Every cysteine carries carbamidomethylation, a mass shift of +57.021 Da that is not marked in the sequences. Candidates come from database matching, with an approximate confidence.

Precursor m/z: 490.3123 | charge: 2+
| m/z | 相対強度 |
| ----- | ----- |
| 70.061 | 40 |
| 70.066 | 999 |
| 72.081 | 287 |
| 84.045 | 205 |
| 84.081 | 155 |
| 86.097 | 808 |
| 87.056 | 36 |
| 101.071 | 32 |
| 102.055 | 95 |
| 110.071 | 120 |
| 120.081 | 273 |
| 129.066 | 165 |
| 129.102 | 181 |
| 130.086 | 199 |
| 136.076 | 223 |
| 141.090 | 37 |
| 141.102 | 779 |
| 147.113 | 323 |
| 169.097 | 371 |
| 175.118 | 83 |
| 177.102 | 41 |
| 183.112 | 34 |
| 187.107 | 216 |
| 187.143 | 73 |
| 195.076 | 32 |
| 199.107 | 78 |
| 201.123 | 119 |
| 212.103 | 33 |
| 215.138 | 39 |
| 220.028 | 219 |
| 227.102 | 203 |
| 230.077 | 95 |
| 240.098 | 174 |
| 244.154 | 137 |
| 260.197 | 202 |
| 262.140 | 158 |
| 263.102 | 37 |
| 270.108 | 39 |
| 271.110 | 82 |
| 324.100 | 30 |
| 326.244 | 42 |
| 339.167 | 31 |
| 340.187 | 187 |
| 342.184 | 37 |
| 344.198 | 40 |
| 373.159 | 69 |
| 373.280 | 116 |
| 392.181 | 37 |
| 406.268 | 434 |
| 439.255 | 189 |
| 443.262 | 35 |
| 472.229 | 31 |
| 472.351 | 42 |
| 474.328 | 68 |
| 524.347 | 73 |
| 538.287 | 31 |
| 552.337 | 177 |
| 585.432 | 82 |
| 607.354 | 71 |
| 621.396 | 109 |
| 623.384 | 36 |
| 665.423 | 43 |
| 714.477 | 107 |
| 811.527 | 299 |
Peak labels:
70.066	immonium P
72.081	immonium V
84.045	immonium E-H2O
84.081	immonium K-NH3
86.097	immonium L/I
102.055	immonium E
129.102	y1-H2O
130.086	y1-NH3
141.102	a2
147.113	y1
169.097	b2
199.107	int(PE-CO)
227.102	int(PE)
260.197	y2
326.244	int(IVL)
340.187	int(PEI)
373.280	y3
406.268	y7 2+
439.255	int(PEIV)
472.351	y4
552.337	int(PEIVL)
585.432	y5
665.423	int(PEIVLL)
714.477	y6
811.527	y7
Best match: PAPEIVLLK
Confidence: 0.99
Mods: none; Explained intensity: 67%; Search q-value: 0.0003; Protein match: Protein Obscurin (Obsc, A8DYP0); Order taken from the database: P1-A2

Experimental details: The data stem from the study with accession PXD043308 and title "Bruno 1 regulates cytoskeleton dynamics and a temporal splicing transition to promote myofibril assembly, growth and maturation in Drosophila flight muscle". Sample from Drosophila melanogaster. Sample details: material: flight muscle. The proteins underwent trypsin digestion. Instrument used: Q Exactive HF. Fragmentation used: HCD.